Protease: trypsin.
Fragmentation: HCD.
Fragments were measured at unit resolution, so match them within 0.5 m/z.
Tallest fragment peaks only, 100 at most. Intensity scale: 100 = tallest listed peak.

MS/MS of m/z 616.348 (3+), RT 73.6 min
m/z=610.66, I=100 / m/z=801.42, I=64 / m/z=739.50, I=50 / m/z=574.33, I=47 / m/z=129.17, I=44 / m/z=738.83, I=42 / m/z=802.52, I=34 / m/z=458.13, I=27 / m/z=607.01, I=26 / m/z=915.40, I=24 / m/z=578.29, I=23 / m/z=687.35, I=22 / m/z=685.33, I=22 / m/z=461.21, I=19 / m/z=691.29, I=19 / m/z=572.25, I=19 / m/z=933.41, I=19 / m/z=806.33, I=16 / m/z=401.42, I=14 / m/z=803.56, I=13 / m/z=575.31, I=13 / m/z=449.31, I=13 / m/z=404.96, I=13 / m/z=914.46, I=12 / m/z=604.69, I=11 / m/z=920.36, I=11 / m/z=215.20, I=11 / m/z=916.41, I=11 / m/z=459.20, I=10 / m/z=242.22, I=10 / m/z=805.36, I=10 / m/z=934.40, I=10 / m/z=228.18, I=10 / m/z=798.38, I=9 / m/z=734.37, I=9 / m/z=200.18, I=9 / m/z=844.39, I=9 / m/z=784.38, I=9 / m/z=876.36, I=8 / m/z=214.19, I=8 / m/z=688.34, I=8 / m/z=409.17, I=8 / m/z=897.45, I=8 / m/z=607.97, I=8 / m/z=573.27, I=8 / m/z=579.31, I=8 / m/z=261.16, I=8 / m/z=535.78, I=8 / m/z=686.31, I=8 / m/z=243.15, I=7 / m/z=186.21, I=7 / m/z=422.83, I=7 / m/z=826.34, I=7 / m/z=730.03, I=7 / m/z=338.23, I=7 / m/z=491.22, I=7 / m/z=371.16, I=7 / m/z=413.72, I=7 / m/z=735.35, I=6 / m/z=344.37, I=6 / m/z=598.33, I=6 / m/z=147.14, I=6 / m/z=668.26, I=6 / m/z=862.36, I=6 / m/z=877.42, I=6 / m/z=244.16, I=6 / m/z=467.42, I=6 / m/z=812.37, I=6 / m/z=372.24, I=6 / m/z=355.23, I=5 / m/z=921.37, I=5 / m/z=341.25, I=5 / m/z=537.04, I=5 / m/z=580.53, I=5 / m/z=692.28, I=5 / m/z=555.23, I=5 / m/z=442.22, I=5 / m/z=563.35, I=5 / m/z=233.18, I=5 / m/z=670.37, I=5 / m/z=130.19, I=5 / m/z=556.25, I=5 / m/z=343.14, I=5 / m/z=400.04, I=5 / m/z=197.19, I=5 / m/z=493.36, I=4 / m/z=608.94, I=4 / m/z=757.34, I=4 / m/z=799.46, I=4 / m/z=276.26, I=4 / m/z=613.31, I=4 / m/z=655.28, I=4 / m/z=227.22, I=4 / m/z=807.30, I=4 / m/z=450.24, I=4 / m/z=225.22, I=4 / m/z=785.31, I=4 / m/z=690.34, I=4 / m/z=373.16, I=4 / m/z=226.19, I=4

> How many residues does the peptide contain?
Peptide length = 16 residues.

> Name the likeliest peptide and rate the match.
ELKPYGSSAINILK(cam)EK
Posterior probability: 90%

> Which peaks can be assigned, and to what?
p-H2O 3+ = 610.66 | y6 = 801.42 | y4 = 574.33 | y1-H2O = 129.17 | y13 2+ = 738.83 | y6 isotope = 802.52 | b9-H2O = 915.40 | y5 = 687.35 | y3 = 461.21 | b9 = 933.41 | y6 2+ = 401.42 | y4 isotope = 575.31 | y7 = 914.46 | b9-H2O isotope = 916.41 | b9 isotope = 934.40 | b8-H2O = 844.39 | y6-NH3 = 784.38 | y7-NH3 = 897.45 | b3 = 371.16 | y1 = 147.14 | b8 = 862.36 | a3 = 343.14 | b7-H2O = 757.34 | b5-H2O = 613.31 | y6-NH3 isotope = 785.31 | y12 2+ = 690.34

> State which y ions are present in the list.
y1, y3, y4, y5, y6, y7, y12 and y13.

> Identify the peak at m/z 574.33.
The ion y4 gives the peak at m/z 574.33; it corresponds to the last 4 residues (LKEK), charge 1+.

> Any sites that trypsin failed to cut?
No site was missed.